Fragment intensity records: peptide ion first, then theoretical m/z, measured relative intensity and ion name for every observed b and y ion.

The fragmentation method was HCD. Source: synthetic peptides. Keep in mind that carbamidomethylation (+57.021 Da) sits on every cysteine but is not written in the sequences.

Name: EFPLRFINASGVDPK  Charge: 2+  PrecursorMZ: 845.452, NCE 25
(147.1128,47) y1+
(244.1656,1000) y2+
(277.1183,10) b2+
(359.1925,32) y3+
(515.2824,18) y5+
(602.3144,20) y6+
(673.3515,9) y7+
(707.3961,45) y13++
(780.9303,99) y14++
(903.5087,17) b7+
(1017.5516,10) b8+
(1175.6207,13) b10+
(1232.6422,13) b11+
(1331.7107,38) b12+
(1446.7375,596) b13+

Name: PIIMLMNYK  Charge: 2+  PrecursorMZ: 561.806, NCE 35
(147.1128,260) y1+
(211.1441,1000) b2+
(310.1761,123) y2+
(324.2282,178) b3+
(424.2191,210) y3+
(455.2686,79) b4+
(555.2595,231) y4+
(568.3527,50) b5+
(668.3436,229) y5+
(799.3841,350) y6+
(813.4362,27) b7+
(912.4681,633) y7+
(1025.5522,133) y8+

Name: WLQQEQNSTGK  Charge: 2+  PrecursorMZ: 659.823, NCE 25
(147.1128,57) y1+
(204.1343,243) y2+
(300.1707,747) b2+
(305.1819,169) y3+
(382.1827,9) y7++
(392.2140,205) y4+
(428.2292,323) b3+
(446.2120,13) y8++
(506.2569,257) y5+
(510.2412,661) y9++
(556.2878,98) b4+
(566.7833,186) y10++
(634.3155,309) y6+
(685.3304,84) b5+
(763.3581,427) y7+
(813.3890,36) b6+
(891.4166,665) y8+
(927.4319,27) b7+
(1014.4639,19) b8+
(1019.4752,1000) y9+
(1115.5116,29) b9+
(1132.5593,221) y10+
(1172.5331,8) b10+

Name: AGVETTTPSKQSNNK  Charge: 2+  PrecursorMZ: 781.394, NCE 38
(228.1343,408) b3+
(261.1557,154) y2+
(357.1768,106) b4+
(451.7382,147) y8++
(458.2245,101) b5+
(462.2307,303) y4+
(590.2892,221) y5+
(718.3842,86) y6+
(805.4163,155) y7+
(902.4690,1000) y8+
(1003.5167,279) y9+
(1104.5643,264) y10+
(1205.6121,216) y11+

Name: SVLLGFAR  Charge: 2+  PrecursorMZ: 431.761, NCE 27
(175.1190,50) y1+
(187.1077,630) b2+
(246.1561,20) y2+
(300.1918,355) b3+
(338.7107,50) y6++
(388.2449,2) y7++
(393.2245,66) y3+
(413.2758,16) b4+
(450.2459,1000) y4+
(470.2973,2) b5+
(563.3300,662) y5+
(676.4141,812) y6+
(775.4825,3) y7+